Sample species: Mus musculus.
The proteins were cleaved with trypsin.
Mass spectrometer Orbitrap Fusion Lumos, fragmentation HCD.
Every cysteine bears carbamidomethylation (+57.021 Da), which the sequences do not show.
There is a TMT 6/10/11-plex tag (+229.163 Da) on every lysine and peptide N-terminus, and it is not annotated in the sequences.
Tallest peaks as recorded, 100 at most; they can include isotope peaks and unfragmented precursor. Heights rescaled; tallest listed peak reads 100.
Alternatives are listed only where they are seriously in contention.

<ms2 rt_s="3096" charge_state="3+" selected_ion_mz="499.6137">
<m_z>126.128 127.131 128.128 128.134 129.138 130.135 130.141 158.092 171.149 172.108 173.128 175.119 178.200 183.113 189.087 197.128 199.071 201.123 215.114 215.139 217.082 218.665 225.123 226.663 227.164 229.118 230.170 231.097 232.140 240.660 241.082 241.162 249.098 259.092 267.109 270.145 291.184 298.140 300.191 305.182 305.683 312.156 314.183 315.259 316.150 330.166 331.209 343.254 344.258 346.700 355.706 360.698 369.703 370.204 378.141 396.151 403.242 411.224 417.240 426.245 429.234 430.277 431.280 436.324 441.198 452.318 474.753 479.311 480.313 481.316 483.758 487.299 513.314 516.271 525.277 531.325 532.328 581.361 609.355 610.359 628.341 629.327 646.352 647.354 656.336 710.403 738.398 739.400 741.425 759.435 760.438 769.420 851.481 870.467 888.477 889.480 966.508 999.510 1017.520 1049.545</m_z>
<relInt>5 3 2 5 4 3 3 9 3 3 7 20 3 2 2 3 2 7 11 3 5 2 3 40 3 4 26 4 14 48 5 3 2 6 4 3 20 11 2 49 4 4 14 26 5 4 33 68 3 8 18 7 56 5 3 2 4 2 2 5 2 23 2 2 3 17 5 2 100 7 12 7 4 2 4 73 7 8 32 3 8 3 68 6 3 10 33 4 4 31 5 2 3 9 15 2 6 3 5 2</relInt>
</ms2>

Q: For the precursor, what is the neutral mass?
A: The neutral mass is 1495.819 Da, from (m/z − 1.00728) × 3.

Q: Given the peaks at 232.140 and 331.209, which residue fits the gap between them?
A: Spacing 99.069 -> valine (V), residue mass 99.068.

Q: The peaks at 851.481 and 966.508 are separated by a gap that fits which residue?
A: The observed gap, 115.027, agrees with the residue mass of aspartate (D), 115.027.

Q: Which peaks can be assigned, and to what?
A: 175.119 is y1 +R; 232.140 is y2 +G; 331.209 is y3 +V; 430.277 is y4 +V; 531.325 is y5 +T; 646.352 is y6 +D; 759.435 is y7 +L; 888.477 is y8 +E; 1017.520 is y9 +E; 343.254 is b1 +I; 480.313 is b2 +H; 240.660 is b2++; 609.355 is b3 +E; 305.182 is b3++; 738.398 is b4 +E; 369.703 is b4++; 851.481 is b5 +L; 426.245 is b5++; 966.508 is b6 +D; 483.758 is b6++; 158.092 is y1-NH3; 215.114 is y2-NH3; 314.183 is y3-NH3; 513.314 is y5-H2O; 628.341 is y6-H2O; 629.327 is y6-NH3; 741.425 is y7-H2O; 870.467 is y8-H2O; 999.510 is y9-H2O; 360.698 is b4-H2O++; 417.240 is b5-H2O++; 474.753 is b6-H2O++; 1049.545 is b7-H2O; 525.277 is b7-H2O++; 315.259 is a1; 452.318 is a2; 581.361 is a3; 710.403 is a4; 173.128 is TV-CO internal; 183.113 is TV-H2O internal; 189.087 is DT-CO internal; 199.071 is DT-H2O internal; 201.123 is TV internal; 217.082 is DT internal; 229.118 is LD internal; 231.097 is EE-CO internal; 241.082 is EE-H2O internal; 249.098 is HE-H2O internal; 259.092 is EE internal; 267.109 is HE internal; 298.140 is DTV-H2O internal; 300.191 is TVV internal; 312.156 is LDT-H2O internal; 316.150 is DTV internal; 330.166 is LDT internal; 378.141 is HEE-H2O internal; 396.151 is HEE internal; 429.234 is LDTV internal; 230.170 is intact tag; 126.128 is reporter ion; 127.131 is reporter ion; 128.128 is reporter ion; 128.134 is reporter ion; 129.138 is reporter ion; 130.135 is reporter ion; 130.141 is reporter ion; 241.162 is b2++ isotope; 305.683 is b3++ isotope; 344.258 is b1 isotope; 370.204 is b4++ isotope; 431.280 is y4 isotope; 481.316 is b2 isotope; 532.328 is y5 isotope; 610.359 is b3 isotope; 647.354 is y6 isotope; 739.400 is b4 isotope; 760.438 is y7 isotope; 889.480 is y8 isotope

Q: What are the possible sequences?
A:
* IHEELDTVVGR (99%)

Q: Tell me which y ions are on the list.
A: y1, y2, y3, y4, y5, y6, y7, y8 and y9.

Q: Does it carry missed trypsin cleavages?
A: No.

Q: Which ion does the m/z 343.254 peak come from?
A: m/z 343.254 is labelled b1, which refers to the first residue (I), charge 1+.

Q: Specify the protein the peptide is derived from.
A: Cytochrome P450 1A2 (Cyp1a2, P00186), residues 341 to 351.